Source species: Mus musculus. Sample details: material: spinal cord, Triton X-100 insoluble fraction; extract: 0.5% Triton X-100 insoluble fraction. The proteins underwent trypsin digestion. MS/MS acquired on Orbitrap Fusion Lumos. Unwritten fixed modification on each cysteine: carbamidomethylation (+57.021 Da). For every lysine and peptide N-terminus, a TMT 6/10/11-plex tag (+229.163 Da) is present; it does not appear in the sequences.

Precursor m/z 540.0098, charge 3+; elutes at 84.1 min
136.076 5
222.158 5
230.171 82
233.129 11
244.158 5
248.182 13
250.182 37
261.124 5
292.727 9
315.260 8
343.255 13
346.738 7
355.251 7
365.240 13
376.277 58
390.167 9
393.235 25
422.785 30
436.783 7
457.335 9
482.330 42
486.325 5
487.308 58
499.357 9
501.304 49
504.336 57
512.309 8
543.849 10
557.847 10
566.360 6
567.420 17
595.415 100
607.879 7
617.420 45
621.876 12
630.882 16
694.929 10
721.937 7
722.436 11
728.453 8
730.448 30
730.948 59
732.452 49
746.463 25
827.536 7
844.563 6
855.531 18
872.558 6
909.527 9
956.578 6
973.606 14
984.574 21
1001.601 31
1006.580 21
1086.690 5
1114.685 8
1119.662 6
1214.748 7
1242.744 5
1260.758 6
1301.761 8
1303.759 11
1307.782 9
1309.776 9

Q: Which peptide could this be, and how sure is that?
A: IRLPYELQK (prob. 0.99)

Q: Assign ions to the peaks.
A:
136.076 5 immonium Y
222.158 5 ?
230.171 82 tag ion
233.129 11 PY-CO internal
244.158 5 y2-NH3^2
248.182 13 ?
250.182 37 b2^2
261.124 5 PY internal
292.727 9 ?
315.260 8 a1
343.255 13 b1
346.738 7 b4-NH3^2
355.251 7 b4^2
365.240 13 ?
376.277 58 y1
390.167 9 PYE internal
393.235 25 ?
422.785 30 ?
436.783 7 b5^2
457.335 9 ?
482.330 42 b2-NH3
486.325 5 y2-H2O
487.308 58 y2-NH3
499.357 9 b2
501.304 49 b6^2
504.336 57 y2
512.309 8 ?
543.849 10 ?
557.847 10 b7^2
566.360 6 ?
567.420 17 ?
595.415 100 b3-NH3
607.879 7 ?
617.420 45 y3
621.876 12 b8^2
630.882 16 ?
694.929 10 ?
721.937 7 ?
722.436 11 ?
728.453 8 y4-H2O
730.448 30 ?
730.948 59 ?
732.452 49 ?
746.463 25 y4
827.536 7 ?
844.563 6 a5
855.531 18 b5-NH3
872.558 6 b5
909.527 9 y5
956.578 6 ?
973.606 14 a6
984.574 21 b6-NH3
1001.601 31 b6
1006.580 21 y6
1086.690 5 a7
1114.685 8 b7
1119.662 6 y7
1214.748 7 a8
1242.744 5 b8
1260.758 6 ?
1301.761 8 ?
1303.759 11 ?
1307.782 9 ?
1309.776 9 ?

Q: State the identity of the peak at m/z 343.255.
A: You are looking at b1 at m/z 343.255, which corresponds to the first residue (I), charge 1+.